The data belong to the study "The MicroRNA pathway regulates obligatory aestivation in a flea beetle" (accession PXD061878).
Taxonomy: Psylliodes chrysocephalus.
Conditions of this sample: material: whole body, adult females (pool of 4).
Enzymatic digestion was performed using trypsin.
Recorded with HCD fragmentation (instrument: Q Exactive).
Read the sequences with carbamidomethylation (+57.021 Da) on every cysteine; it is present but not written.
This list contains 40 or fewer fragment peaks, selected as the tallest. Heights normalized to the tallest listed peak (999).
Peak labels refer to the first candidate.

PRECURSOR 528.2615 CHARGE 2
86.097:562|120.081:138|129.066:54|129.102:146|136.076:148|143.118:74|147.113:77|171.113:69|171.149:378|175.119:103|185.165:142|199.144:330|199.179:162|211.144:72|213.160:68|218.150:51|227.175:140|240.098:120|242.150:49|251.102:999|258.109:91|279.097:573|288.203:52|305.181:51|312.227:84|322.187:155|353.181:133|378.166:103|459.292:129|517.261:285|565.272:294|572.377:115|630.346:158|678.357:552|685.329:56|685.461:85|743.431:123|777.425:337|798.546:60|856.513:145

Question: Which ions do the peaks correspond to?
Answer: 175.119 is y1 +R; 322.187 is y2 +F; 565.272 is y4 +NE; 678.357 is y5 +L; 777.425 is y6 +V; 279.097 is b2 +DY; 378.166 is b3 +V; 251.102 is a2; 185.165 is int. VL-CO; 213.160 is int. VL; 86.097 is immonium L/I; 120.081 is immonium F; 136.076 is immonium Y

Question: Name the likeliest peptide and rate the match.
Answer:
- DYVLNEFR | 99%

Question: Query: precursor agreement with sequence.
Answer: The theoretical value, m/z 528.2615, yields a relative error of +0.1 ppm.